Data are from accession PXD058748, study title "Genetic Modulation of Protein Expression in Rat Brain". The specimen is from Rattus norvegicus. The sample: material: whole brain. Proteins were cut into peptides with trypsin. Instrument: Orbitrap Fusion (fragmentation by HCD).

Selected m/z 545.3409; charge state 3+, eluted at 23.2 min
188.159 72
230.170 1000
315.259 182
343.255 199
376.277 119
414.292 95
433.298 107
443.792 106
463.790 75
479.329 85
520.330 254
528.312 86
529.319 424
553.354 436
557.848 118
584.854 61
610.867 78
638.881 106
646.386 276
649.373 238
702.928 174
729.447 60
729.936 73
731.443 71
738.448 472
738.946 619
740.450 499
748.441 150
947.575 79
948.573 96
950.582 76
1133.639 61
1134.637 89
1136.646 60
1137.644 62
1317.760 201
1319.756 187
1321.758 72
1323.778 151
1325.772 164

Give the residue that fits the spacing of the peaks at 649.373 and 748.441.
Between the peaks lies a gap of 99.068, matching valine (V), for which the residue mass is 99.068.

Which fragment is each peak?
376.277 y1
433.298 y2
520.330 y3
649.373 y4
748.441 y5
553.354 y6++
610.867 y7++
646.386 y8++
343.255 b1
414.292 b2
529.319 b3
443.792 b4++
557.848 b6++
315.259 a1
230.170 cleaved tag

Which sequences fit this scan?
[TMT6plex]-IADK[TMT6plex]VESGK[TMT6plex]
Confidence: 0.99

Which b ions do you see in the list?
b1, b2, b3, b4 and b6.

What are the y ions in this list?
y1, y2, y3, y4, y5, y6, y7 and y8.